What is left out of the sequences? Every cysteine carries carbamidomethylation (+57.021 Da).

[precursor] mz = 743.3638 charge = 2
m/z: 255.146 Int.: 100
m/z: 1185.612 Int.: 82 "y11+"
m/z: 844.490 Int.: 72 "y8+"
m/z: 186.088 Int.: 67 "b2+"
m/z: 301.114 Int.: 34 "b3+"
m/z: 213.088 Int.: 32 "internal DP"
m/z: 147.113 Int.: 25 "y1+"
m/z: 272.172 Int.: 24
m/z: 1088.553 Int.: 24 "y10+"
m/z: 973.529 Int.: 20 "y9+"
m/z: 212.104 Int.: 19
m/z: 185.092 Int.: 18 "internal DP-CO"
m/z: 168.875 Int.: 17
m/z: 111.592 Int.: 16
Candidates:
  ANDPDEGLTQANIK, probable, 90%
Elemental formula: C61H100N18O25 | Calculated mass: 1484.7107 Da | Error: +1.6 ppm | Cleavages seen: 6 of 13 | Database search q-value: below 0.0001 | Precursor neutral mass: 1484.713 Da

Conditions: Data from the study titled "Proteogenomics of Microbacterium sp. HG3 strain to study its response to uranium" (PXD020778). Derived from Microbacterium sp. Conditions of this sample: strain: HG3. Digestion of the proteins employed trypsin. Mass spectrometer used: Q Exactive HF.